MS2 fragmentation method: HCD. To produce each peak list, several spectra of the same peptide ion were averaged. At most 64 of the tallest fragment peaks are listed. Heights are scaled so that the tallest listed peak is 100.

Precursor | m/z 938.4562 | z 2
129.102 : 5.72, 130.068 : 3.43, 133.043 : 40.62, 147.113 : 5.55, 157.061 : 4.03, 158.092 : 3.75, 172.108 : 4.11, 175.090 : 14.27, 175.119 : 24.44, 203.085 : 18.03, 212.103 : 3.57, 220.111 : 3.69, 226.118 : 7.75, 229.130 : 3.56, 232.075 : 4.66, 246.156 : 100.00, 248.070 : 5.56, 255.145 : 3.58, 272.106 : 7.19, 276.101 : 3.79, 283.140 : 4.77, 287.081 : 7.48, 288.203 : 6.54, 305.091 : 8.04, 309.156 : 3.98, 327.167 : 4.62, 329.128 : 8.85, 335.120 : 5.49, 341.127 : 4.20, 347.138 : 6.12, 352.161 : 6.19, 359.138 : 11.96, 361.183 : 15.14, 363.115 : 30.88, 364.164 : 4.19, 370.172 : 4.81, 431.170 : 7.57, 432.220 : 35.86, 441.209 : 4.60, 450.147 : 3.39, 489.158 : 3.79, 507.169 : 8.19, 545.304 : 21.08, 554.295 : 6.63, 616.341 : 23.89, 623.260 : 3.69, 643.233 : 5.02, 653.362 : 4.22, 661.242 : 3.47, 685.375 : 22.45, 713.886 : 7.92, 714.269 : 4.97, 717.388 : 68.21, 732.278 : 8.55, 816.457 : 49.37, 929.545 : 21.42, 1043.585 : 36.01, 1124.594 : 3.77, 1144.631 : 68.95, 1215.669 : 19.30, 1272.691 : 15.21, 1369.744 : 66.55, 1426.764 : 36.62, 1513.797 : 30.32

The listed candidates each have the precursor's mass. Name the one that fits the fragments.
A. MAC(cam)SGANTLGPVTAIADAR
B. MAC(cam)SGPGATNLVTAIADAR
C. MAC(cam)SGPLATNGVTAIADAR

B, sequence MAC(cam)SGPGATNLVTAIADAR. A count of matched b and y ions gives 17 for A, 24 for B and 18 for C.

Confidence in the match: secure
Matched peaks:
- Imm-C(cam), 133.04
- y1-NH3, 158.09
- a2, 175.09
- y1, 175.12
- b2, 203.09
- internal GPG, 212.10
- internal PGA, 226.12
- y2-NH3, 229.13
- internal AC(cam), 232.08
- y2, 246.16
- internal C(cam)S, 248.07
- internal GPGA, 283.14
- internal C(cam)SG-H2O, 287.08
- internal C(cam)SG, 305.09
- internal PGAT, 327.17
- a3, 335.12
- y3, 361.18
- b3, 363.12
- y4, 432.22
- internal PGATN, 441.21
- b4, 450.15
- b5-H2O, 489.16
- b5, 507.17
- y5, 545.30
- internal PGATNL, 554.30
- y6, 616.34
- b7-H2O, 643.23
- b7, 661.24
- y14++, 685.38
- y15++, 713.89
- b8-H2O, 714.27
- y7, 717.39
- b8, 732.28
- y8, 816.46
- y9, 929.55
- y10, 1043.59
- y11, 1144.63
- y12, 1215.67
- y13, 1272.69
- y14, 1369.74
- y15, 1426.76
- y16, 1513.80